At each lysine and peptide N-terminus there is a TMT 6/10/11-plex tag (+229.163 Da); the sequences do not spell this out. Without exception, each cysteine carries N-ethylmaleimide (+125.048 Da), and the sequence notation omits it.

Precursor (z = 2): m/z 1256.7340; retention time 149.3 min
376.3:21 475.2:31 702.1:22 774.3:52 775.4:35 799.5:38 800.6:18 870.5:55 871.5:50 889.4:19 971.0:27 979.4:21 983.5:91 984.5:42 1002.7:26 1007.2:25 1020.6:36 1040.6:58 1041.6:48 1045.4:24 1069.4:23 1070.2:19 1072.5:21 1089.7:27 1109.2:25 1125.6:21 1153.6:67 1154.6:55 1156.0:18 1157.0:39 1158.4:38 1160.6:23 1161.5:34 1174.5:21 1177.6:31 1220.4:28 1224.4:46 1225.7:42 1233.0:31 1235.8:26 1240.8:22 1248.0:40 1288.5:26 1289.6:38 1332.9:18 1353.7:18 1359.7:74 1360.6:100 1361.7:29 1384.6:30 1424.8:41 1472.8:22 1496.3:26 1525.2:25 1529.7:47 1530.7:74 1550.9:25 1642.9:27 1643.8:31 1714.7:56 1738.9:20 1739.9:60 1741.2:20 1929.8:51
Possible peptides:
#1 IGIASQALGIAQASLDCAVK, probability 0.90
Molecular formula: C105[13C]8H192N26[15N]2O33S | Theoretical neutral mass: 2511.4136 Da | Error: +15.8 ppm | Intensity explained: 41% | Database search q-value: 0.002 | Source protein: Short-chain specific acyl-CoA dehydrogenase, mitochondrial (Acads, Q07417) | Location: 273-292 | Taxon: Mus musculus | Order taken from the database: I1-Q6, S14-L15, C17-A18
Assigned peaks: {"b8": 983.5, "y10": 1359.7, "b10": 1153.6, "b9": 1040.6, "b7": 870.5, "b10 M+1": 1154.6, "y4": 774.3, "b9 M+1": 1041.6, "y12": 1529.7, "b8 M+1": 984.5, "b6": 799.5, "y2": 475.2, "y13 M+1": 1643.8, "y7": 1089.7, "y13": 1642.9, "y9": 1288.5, "y8": 1160.6, "y11": 1472.8, "y7-NH3": 1072.5, "y1": 376.3, "a10": 1125.6, "b16": 1738.9, "y5": 889.4, "b6 M+1": 800.6}

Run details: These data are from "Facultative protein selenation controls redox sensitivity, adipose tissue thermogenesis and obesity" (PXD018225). Species: Mus musculus. Proteolysis: trypsin. Acquisition: CID on LTQ Orbitrap Velos. Low-resolution MS/MS; allow 0.5 m/z on fragment masses.